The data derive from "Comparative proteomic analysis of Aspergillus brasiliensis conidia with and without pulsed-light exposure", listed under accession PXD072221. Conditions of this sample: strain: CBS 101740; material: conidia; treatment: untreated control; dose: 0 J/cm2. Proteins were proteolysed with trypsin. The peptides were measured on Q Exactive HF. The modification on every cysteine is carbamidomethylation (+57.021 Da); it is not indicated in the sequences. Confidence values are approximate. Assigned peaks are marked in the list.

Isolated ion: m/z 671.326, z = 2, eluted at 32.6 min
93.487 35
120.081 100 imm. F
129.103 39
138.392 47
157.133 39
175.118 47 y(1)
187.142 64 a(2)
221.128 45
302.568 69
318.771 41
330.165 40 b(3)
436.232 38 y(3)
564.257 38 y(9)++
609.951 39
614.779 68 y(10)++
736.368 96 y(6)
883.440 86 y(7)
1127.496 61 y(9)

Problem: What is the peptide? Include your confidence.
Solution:
* LTDEFGKDFNR - confident

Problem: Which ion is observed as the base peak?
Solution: The ion at m/z 120.081 is imm. F, corresponding to the immonium ion of phenylalanine.